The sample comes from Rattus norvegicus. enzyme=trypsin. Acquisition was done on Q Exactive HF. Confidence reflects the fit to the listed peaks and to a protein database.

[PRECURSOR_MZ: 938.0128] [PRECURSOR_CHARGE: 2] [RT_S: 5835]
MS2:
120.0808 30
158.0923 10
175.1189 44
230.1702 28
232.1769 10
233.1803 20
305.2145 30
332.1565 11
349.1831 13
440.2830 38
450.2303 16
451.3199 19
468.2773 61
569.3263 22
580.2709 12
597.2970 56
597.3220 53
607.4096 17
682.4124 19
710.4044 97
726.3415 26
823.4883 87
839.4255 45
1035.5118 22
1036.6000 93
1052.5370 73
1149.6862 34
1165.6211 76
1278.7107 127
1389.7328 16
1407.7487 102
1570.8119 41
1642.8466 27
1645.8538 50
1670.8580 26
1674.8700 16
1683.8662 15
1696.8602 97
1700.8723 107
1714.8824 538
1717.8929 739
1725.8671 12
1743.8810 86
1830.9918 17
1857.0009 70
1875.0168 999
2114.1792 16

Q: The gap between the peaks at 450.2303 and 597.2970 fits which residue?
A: Measured gap 147.0667 versus residue mass 147.0684: a match to phenylalanine (F).

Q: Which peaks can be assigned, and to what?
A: {"175.1189": "y1", "349.1831": "y3", "450.2303": "y4", "597.2970": "y5", "726.3415": "y6", "839.4255": "y7", "1052.5370": "y9", "1165.6211": "y10", "1407.7487": "y12", "468.2773": "b1", "597.3220": "b2", "710.4044": "b3", "823.4883": "b4", "1036.6000": "b6", "1149.6862": "b7", "158.0923": "y1-NH3", "332.1565": "y3-NH3", "580.2709": "y5-NH3", "1035.5118": "y9-NH3", "1389.7328": "y12-H2O", "1683.8662": "b12-NH3", "440.2830": "a1", "569.3263": "a2", "682.4124": "a3", "1875.0168": "p", "120.0808": "immonium F", "305.2145": "whole tag"}

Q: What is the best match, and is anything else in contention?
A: (tmtpro)-YELLNVLEFTSSR 0.99

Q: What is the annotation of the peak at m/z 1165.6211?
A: Peak m/z 1165.6211 -> y10: the last 10 residues (LNVLEFTSSR), charge 1+.